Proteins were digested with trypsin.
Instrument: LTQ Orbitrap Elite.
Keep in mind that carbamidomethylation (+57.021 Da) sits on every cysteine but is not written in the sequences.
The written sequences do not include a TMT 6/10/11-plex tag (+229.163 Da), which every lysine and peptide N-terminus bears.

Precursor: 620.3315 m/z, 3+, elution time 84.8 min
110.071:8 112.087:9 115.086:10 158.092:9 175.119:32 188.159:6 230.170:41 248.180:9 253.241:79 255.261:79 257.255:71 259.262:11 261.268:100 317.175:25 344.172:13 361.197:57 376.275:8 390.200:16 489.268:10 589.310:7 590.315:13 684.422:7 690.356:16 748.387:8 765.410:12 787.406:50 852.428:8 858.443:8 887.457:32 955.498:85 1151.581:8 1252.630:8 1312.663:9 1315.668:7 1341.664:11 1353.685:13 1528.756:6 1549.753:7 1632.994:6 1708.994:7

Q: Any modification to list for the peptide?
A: None.

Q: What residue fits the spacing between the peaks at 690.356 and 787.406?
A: Taking the difference yields 97.050, in agreement with proline (P), residue mass 97.053.

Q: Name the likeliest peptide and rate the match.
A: CVTTGRPAPTVEWR
Chance of being right: 99%

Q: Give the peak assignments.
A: 175.119 y1 +R, 361.197 y2 +W, 589.310 y4 +VE, 690.356 y5 +T, 787.406 y6 +P, 858.443 y7 +A, 955.498 y8 +P, 390.200 b1 +C, 489.268 b2 +V, 590.315 b3 +T, 748.387 b5 +TG, 158.092 y1-NH3, 344.172 y2-NH3, 1252.630 y11-NH3, 1353.685 y12-NH3, 887.457 b6-NH3, 112.087 imm(R-NH3), 230.170 whole tag

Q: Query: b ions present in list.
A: b1, b2, b3 and b5.

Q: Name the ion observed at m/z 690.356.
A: Assignment for m/z 690.356: y5, i.e. the last 5 residues (TVEWR), charge 1+.

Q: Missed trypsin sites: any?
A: Count: 0.

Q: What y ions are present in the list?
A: y1, y2, y4, y5, y6, y7 and y8.